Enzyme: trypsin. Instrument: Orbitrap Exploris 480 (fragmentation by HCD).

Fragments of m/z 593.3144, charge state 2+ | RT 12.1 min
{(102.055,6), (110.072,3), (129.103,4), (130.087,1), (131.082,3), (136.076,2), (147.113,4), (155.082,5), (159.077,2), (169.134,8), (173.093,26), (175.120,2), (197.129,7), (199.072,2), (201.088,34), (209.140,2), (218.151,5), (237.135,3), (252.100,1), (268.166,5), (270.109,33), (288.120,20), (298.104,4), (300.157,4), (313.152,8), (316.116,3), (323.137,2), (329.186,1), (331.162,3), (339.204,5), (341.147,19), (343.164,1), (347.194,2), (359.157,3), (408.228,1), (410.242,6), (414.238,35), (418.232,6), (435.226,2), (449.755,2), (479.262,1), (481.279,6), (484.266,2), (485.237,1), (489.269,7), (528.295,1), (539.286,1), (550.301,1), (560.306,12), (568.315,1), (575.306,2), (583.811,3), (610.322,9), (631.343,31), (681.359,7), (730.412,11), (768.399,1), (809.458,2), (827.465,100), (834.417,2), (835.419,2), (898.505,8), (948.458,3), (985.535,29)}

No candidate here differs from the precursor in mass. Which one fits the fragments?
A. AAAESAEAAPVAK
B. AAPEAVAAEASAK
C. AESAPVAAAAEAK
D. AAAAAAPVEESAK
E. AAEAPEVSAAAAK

Choose C, AESAPVAAAAEAK.

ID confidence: very strong, 99%
Fragment ions: Imm-E (102.055), y1-H2O (129.103), y1-NH3 (130.087), internal SA-CO (131.082), y1 (147.113), internal SA (159.077), internal PV-CO (169.134), a2 (173.093), internal PV (197.129), b2 (201.088), y2 (218.151), internal APV (268.166), b3-H2O (270.109), b3 (288.120), y3-H2O (329.186), a4 (331.162), internal APVA (339.204), b4-H2O (341.147), internal AAAE (343.164), y3 (347.194), b4 (359.157), internal PVAAA (410.242), y9²⁺ (414.238), y4 (418.232), y10²⁺ (449.755), internal PVAAAA (481.279), y11-H2O²⁺ (484.266), y5 (489.269), y6 (560.306), y7 (631.343), y8 (730.412), b9 (768.399), y9-H2O (809.458), y9 (827.465), y10 (898.505), y11 (985.535)